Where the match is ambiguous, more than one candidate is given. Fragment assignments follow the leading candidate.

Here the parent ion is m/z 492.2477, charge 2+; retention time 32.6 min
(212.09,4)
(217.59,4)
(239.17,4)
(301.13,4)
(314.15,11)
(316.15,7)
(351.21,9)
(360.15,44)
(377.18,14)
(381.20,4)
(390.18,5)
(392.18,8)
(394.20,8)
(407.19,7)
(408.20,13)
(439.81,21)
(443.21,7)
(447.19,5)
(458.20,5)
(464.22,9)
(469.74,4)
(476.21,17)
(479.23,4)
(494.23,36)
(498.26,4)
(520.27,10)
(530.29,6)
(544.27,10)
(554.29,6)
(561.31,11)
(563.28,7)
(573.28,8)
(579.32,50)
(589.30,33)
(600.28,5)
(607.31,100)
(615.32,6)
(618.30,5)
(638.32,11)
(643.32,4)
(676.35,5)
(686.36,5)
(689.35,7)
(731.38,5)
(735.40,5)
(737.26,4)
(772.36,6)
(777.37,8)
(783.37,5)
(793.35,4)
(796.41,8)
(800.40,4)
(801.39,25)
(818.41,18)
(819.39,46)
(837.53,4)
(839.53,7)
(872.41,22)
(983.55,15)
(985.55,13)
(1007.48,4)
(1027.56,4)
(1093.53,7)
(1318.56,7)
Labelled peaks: 377.18 is y3, 464.22 is y4, 407.19 is b3, 520.27 is b4, 607.31 is b5, 818.41 is b7, 360.15 is y3-NH3, 447.19 is y4-NH3, 589.30 is b5-H2O, 686.36 is b6-H2O, 800.40 is b7-H2O, 801.39 is b7-NH3, 579.32 is a5, 392.18 is int. YDL
Peptide: KYDLSPNF (prob. 0.98)
Theoretical neutral mass: 982.4760 Da | Matched intensity: 43% | Order not shown by the fragments: K1-D3, P6-N7

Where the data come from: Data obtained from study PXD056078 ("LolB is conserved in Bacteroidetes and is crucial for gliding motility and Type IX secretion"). The sample originates from Flavobacterium johnsoniae. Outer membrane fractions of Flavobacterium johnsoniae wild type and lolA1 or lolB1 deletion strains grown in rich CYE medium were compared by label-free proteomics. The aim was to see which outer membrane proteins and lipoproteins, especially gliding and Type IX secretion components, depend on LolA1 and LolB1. Cleavage enzyme: trypsin. Instrument used: timsTOF Pro.